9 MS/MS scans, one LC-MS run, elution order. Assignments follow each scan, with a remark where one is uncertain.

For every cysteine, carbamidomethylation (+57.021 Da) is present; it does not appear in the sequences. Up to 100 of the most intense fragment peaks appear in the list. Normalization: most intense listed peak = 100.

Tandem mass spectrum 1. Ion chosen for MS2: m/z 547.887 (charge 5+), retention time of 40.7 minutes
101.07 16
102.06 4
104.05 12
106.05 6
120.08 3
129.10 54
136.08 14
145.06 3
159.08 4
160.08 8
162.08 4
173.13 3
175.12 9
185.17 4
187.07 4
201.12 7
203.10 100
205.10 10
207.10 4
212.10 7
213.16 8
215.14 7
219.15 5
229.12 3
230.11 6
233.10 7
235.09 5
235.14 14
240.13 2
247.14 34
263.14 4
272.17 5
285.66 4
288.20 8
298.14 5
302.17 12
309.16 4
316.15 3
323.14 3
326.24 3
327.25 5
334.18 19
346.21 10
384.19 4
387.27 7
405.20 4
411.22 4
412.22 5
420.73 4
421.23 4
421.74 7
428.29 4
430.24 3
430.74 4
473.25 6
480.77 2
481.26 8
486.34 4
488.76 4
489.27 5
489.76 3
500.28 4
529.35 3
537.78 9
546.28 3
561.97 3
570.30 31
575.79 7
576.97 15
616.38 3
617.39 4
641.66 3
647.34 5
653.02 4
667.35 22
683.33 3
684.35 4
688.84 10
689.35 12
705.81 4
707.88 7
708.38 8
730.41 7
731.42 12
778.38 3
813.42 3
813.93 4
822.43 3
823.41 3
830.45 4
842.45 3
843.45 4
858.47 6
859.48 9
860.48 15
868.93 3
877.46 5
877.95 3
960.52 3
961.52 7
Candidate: GEKPPGIREVNDKPPNPNQPPSNPR picked at isotope +1, probability 85%; else other, probability 15%
Labelled peaks: 175.12 = y1 | 272.17 = y2 | 473.25 = y4 | 570.30 = y5 | 285.66 = y5 2+ | 667.35 = y6 | 334.18 = y6 2+ | 187.07 = b2 | 412.22 = b4 | 576.97 = b16 3+ | 647.34 = b18 3+ | 778.38 = y7-NH3 | 298.14 = b3-NH3 | 159.08 = a2 | 101.07 = Q immonium | 102.06 = E immonium

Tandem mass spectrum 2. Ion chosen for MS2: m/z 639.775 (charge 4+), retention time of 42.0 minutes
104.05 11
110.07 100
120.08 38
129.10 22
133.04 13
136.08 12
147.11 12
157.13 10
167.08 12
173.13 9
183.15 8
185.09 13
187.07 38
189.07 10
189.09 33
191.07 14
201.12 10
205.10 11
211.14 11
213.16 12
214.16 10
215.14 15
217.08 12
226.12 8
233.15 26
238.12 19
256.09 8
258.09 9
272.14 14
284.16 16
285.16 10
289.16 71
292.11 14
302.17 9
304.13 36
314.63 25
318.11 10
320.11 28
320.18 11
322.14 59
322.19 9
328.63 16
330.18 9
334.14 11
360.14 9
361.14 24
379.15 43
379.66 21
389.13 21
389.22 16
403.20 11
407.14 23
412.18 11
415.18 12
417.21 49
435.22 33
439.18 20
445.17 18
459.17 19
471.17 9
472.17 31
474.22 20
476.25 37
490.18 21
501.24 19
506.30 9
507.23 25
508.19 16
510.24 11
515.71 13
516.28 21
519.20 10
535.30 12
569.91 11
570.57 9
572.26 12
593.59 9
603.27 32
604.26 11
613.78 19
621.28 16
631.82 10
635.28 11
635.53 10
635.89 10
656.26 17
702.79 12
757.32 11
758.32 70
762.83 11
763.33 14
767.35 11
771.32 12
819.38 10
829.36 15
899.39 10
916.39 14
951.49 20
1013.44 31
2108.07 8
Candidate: RDCSHTCILTCHPSAPCPDNR picked at isotope +2, probability 99%
Labelled peaks: 289.16 = y2 | 501.24 = y4 | 758.32 = y6 | 379.66 = y6 2+ | 829.36 = y7 | 415.18 = y7 2+ | 916.39 = y8 | 1013.44 = y9 | 507.23 = y9 2+ | 762.83 = y13 2+ | 819.38 = y14 2+ | 899.39 = y15 2+ | 272.14 = b2 | 519.20 = b4 | 656.26 = b5 | 328.63 = b5 2+ | 379.15 = b6 2+ | 459.17 = b7 2+ | 515.71 = b8 2+ | 572.26 = b9 2+ | 702.79 = b11 2+ | 771.32 = b12 2+ | 322.14 = y5-H2O 2+ | 613.78 = b10-H2O 2+ | 110.07 = H immonium | 133.04 = C(cam) immonium | 763.33 = y13 2+ M+1

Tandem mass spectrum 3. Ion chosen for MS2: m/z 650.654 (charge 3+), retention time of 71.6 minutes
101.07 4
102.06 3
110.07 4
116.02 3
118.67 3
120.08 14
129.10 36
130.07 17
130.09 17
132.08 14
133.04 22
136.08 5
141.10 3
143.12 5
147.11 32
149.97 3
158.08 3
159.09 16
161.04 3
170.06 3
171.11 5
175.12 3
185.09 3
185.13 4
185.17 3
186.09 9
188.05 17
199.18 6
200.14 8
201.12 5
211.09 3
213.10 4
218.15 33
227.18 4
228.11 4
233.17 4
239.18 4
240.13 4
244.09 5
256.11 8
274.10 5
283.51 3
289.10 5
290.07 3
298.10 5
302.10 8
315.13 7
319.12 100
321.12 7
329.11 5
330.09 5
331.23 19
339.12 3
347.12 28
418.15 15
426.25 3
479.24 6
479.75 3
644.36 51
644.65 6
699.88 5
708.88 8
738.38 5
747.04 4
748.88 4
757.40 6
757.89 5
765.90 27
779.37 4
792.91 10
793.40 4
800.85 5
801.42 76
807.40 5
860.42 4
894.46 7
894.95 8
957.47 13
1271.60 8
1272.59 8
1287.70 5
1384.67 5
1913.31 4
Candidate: CWANEPAVRPSFSDIAK picked at isotope +2, probability 99%
Labelled peaks: 147.11 = y1 | 218.15 = y2 | 331.23 = y3 | 1287.70 = y12 | 644.36 = y12 2+ | 708.88 = y13 2+ | 765.90 = y14 2+ | 801.42 = y15 2+ | 894.46 = y16 2+ | 347.12 = b2 | 418.15 = b3 | 129.10 = y1-H2O | 130.09 = y1-NH3 | 200.14 = y2-H2O | 201.12 = y2-NH3 | 699.88 = y13-H2O 2+ | 757.40 = y14-NH3 2+ | 792.91 = y15-NH3 2+ | 329.11 = b2-H2O | 800.85 = b14-NH3 2+ | 133.04 = a1 | 319.12 = a2 | 143.12 = internal AV-CO | 171.11 = internal AV | 185.09 = internal PS | 185.13 = internal IA | 186.09 = internal AN | 244.09 = internal NE | 315.13 = internal ANE | 102.06 = E immonium | 120.08 = F immonium | 159.09 = W immonium

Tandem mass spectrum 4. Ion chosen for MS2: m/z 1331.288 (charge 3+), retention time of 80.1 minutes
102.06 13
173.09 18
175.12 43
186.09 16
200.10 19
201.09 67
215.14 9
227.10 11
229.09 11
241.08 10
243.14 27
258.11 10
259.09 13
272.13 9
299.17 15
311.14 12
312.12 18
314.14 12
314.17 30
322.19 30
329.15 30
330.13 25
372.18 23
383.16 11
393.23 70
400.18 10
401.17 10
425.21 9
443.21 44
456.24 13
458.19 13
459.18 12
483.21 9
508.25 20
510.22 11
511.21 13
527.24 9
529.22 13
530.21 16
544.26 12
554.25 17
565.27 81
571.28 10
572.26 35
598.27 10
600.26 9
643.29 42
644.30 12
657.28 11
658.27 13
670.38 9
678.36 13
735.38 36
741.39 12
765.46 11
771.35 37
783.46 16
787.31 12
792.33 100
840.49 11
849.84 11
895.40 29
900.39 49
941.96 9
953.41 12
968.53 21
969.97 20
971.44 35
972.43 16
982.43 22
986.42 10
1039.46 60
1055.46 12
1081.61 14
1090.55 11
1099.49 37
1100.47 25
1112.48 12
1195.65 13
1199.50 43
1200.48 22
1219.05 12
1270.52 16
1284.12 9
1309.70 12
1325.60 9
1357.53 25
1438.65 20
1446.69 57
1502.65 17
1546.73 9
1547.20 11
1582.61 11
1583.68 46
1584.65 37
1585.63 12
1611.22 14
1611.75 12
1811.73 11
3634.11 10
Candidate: AEIEEAQEAQPETKLTLGQINNPESACGSCGLGDAFR picked at isotope +1, probability 98%
Labelled peaks: 175.12 = y1 | 322.19 = y2 | 393.23 = y3 | 508.25 = y4 | 565.27 = y5 | 678.36 = y6 | 735.38 = y7 | 895.40 = y8 | 982.43 = y9 | 1039.46 = y10 | 1199.50 = y11 | 600.26 = y11 2+ | 1270.52 = y12 | 1583.68 = y15 | 792.33 = y15 2+ | 1811.73 = y17 | 1055.46 = y20 2+ | 1219.05 = y23 2+ | 1446.69 = y27 2+ | 201.09 = b2 | 314.17 = b3 | 443.21 = b4 | 572.26 = b5 | 643.29 = b6 | 771.35 = b7 | 900.39 = b8 | 971.44 = b9 | 1099.49 = b10 | 1325.60 = b12 | 969.97 = b18 2+ | 1090.55 = b20 2+ | 483.21 = y9-NH3 2+ | 425.21 = b4-H2O | 554.25 = b5-H2O | 953.41 = b9-H2O | 173.09 = a2 | 186.09 = internal GQ | 200.10 = internal AQ | 215.14 = internal LT | 227.10 = internal PE | 229.09 = internal NN | 241.08 = internal EE-H2O | 243.14 = internal EI | 258.11 = internal QE | 259.09 = internal EE | 299.17 = internal LGQ | 311.14 = internal EAQ-H2O | 312.12 = internal EEA-H2O | 314.14 = internal PES | 329.15 = internal EAQ | 330.13 = internal EEA | 372.18 = internal EIE | 456.24 = internal PETK | 458.19 = internal EEAQ | 670.38 = internal PETKLT | 102.06 = E immonium

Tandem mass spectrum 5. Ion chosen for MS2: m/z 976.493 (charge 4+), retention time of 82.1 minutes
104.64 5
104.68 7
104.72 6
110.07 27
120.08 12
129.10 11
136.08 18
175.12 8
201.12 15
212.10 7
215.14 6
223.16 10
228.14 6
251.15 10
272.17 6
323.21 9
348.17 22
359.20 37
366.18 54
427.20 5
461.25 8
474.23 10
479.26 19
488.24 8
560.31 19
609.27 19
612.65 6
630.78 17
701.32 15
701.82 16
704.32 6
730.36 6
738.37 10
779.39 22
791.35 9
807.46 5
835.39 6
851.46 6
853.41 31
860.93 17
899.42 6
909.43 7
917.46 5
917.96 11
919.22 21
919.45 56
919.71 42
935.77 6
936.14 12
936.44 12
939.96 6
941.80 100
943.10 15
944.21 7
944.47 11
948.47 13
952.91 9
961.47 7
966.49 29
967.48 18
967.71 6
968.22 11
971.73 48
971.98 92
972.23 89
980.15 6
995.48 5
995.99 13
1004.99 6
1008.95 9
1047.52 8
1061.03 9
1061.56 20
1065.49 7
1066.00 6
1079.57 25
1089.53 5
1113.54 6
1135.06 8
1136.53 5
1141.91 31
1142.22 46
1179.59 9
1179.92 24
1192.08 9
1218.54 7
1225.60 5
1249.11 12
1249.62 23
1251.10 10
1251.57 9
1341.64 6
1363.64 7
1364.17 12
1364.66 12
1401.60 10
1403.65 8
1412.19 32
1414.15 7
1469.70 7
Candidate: EVHISATDIIPPKEELLLELQASDERDGEESSHSK picked at isotope +1, probability 90%
Labelled peaks: 630.78 = y11 2+ | 1008.95 = y18 2+ | 1065.49 = y19 2+ | 1251.10 = y22 2+ | 1363.64 = y24 2+ | 909.43 = y24 3+ | 1412.19 = y25 2+ | 941.80 = y25 3+ | 1141.91 = y31 3+ | 1179.59 = y32 3+ | 366.18 = b3 | 479.26 = b4 | 738.37 = b7 | 853.41 = b8 | 427.20 = b8 2+ | 966.49 = b9 | 1079.57 = b10 | 129.10 = y1-H2O | 1113.54 = y20-NH3 2+ | 1403.65 = y25-NH3 2+ | 348.17 = b3-H2O | 461.25 = b4-H2O | 835.39 = b8-H2O | 948.47 = b9-H2O | 1061.56 = b10-H2O | 201.12 = a2 | 971.73 = precursor-H2O 4+ | 971.98 = precursor-NH3 4+ | 223.16 = internal HI-CO | 251.15 = internal HI | 323.21 = internal PPK | 110.07 = H immonium | 972.23 = precursor-NH3 4+ M+1 | 1179.92 = y32 3+ M+1

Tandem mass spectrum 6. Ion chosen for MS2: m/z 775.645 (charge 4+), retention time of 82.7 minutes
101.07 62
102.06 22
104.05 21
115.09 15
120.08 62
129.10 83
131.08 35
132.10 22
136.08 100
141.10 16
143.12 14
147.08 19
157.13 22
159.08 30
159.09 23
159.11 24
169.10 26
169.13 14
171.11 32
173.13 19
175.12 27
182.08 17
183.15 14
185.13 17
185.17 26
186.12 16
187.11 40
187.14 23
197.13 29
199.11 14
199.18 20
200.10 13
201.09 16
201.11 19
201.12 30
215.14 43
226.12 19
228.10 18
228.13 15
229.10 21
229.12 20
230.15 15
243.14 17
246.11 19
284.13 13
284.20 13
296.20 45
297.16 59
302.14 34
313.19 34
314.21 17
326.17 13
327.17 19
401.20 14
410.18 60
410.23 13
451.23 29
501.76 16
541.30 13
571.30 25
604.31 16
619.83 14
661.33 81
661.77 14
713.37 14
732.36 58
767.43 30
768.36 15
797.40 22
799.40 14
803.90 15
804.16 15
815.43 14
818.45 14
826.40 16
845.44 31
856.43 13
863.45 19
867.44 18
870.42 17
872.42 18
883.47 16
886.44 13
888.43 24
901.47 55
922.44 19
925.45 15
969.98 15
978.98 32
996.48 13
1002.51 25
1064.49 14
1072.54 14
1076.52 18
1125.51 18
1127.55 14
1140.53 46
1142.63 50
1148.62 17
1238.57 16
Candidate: YSKEELLGYKDEWTTLPAQIAGSDVQR picked at isotope +2, probability 90%
Labelled peaks: 175.12 = y1 | 604.31 = y5 | 661.33 = y6 | 732.36 = y7 | 845.44 = y8 | 571.30 = y11 2+ | 886.44 = y16 2+ | 863.45 = b7 | 922.44 = b15 2+ | 978.98 = b16 2+ | 246.11 = b4-NH3 2+ | 969.98 = b16-H2O 2+ | 101.07 = Q immonium | 102.06 = E immonium | 136.08 = Y immonium | 159.09 = W immonium

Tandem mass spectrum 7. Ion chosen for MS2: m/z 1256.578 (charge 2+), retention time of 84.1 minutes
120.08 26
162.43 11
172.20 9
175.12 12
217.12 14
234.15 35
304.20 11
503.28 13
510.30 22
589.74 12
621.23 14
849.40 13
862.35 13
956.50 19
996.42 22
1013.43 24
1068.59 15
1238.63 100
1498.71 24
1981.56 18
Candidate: MGSFSEQFVMEPGESTGSLYISK picked at isotope +1, probability 60%; else other, probability 40%
Labelled peaks: 234.15 = y2 | 510.30 = y4 | 1238.63 = y12 | 1498.71 = y14 | 1013.43 = b9 | 217.12 = y2-NH3 | 621.23 = b6-H2O | 996.42 = b9-NH3 | 120.08 = F immonium

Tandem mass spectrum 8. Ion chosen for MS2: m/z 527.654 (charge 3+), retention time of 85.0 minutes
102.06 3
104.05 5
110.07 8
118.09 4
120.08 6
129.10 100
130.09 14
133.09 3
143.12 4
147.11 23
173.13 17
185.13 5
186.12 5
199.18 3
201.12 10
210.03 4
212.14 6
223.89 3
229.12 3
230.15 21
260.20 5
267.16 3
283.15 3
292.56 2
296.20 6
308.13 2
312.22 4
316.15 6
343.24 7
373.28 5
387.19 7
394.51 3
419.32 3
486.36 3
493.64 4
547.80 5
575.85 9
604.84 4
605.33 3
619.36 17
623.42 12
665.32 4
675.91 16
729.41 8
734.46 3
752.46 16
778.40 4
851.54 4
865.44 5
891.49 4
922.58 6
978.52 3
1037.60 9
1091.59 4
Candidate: TKLSLDAVEHLLIK picked at isotope +1, probability 99%
Labelled peaks: 147.11 = y1 | 260.20 = y2 | 373.28 = y3 | 486.36 = y4 | 623.42 = y5 | 312.22 = y5 2+ | 752.46 = y6 | 851.54 = y7 | 922.58 = y8 | 1037.60 = y9 | 575.85 = y10 2+ | 619.36 = y11 2+ | 675.91 = y12 2+ | 493.64 = y13 3+ | 230.15 = b2 | 343.24 = b3 | 729.41 = b7 | 547.80 = b10 2+ | 129.10 = y1-H2O | 130.09 = y1-NH3 | 734.46 = y6-H2O | 212.14 = b2-H2O | 173.13 = internal LS-CO | 201.12 = internal LS | 229.12 = internal LD | 316.15 = internal SLD | 387.19 = internal SLDA | 102.06 = E immonium | 110.07 = H immonium

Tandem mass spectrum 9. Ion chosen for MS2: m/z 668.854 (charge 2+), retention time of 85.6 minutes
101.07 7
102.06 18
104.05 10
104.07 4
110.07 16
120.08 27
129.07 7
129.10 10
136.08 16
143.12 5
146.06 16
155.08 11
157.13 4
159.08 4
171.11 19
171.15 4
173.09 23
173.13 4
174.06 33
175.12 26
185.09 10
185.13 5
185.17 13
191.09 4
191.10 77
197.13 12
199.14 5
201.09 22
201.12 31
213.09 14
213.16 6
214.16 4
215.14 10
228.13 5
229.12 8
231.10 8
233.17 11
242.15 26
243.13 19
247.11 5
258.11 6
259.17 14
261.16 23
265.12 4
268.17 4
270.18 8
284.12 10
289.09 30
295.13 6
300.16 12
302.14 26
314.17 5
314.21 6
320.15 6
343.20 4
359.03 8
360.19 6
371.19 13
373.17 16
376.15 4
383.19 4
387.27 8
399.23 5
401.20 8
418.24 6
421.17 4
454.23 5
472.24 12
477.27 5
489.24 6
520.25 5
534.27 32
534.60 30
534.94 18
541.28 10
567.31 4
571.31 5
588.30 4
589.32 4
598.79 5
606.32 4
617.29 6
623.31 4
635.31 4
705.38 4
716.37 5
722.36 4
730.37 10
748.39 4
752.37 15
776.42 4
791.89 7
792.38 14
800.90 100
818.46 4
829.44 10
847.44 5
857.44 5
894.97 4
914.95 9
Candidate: GALEYTIVVAETA, probability 98%
Labelled peaks: 191.10 = y2 | 320.15 = y3 | 589.32 = y6 | 129.07 = b2 | 242.15 = b3 | 371.19 = b4 | 635.31 = b6 | 748.39 = b7 | 173.09 = y2-H2O | 302.14 = y3-H2O | 373.17 = y4-H2O | 472.24 = y5-H2O | 571.31 = y6-H2O | 617.29 = b6-H2O | 730.37 = b7-H2O | 829.44 = b8-H2O | 101.07 = a2 | 214.16 = a3 | 343.20 = a4 | 270.18 = internal VVA | 300.16 = internal VAE | 314.17 = internal ALE | 314.21 = internal TIV | 399.23 = internal VVAE | 401.20 = internal VAET | 477.27 = internal YTIV | 102.06 = E immonium | 136.08 = Y immonium

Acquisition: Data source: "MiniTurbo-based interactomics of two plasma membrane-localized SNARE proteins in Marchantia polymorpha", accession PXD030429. The sample derives from Marchantia polymorpha. The protein sample was treated with trypsin for digestion. Acquisition: HCD on Q Exactive.